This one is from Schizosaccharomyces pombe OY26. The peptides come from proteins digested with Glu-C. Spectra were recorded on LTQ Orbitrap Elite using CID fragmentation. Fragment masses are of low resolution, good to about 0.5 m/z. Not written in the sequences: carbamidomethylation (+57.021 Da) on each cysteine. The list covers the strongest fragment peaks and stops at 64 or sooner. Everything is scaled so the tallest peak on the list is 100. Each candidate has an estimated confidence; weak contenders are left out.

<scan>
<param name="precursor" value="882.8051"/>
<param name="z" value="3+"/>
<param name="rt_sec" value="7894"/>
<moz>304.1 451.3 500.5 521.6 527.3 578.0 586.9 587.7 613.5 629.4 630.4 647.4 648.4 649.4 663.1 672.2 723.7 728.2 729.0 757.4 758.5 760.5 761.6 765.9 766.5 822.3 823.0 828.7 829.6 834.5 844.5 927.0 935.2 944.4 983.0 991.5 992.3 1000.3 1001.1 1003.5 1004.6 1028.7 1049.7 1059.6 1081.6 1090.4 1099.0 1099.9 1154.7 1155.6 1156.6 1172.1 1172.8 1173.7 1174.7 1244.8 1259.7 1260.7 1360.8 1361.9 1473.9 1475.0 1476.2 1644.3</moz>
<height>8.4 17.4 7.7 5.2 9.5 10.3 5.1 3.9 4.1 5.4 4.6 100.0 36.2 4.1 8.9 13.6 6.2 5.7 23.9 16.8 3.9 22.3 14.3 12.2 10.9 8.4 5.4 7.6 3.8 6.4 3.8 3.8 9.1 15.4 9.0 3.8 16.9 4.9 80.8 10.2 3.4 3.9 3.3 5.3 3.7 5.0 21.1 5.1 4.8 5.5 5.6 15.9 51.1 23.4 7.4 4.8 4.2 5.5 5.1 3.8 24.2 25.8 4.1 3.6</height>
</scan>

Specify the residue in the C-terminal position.
E = glutamate.

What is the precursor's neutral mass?
2645.393 Da, from (m/z − 1.00728) × 3.

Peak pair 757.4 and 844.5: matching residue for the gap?
That is a gap of 87.1, so it matches serine (S) (residue mass 87.0).

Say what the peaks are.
{"y2 +RE": 304.1, "y3 +F": 451.3, "y5 +PV": 647.4, "y6 +L": 760.5, "y8 +QD": 1003.5, "y13": 1475.0, "b7": 757.4, "b8 +S": 844.5, "b10 +KS": 1059.6, "b11^2 +L": 586.9, "b12 +S": 1259.7, "b13 +T": 1360.8, "b14 +L": 1473.9, "b15^2 +G": 765.9, "b16^2 +L": 822.3, "b18^2 +QD": 944.4, "b21^2 +LPV": 1099.0, "b22^2 +F": 1172.1, "y5-H2O": 629.4, "y10-NH3": 1156.6, "b11-H2O": 1154.7, "b13-H2O^2": 672.2, "b18-H2O^2": 935.2, "y5 isotope": 648.4, "b7 isotope": 758.5, "y6 isotope": 761.6, "y8 isotope": 1004.6, "b13 isotope": 1361.9}

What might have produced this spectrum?
(ac)-ATSVDQISKSLSTLGLQDLPVFRE
Match confidence: 0.99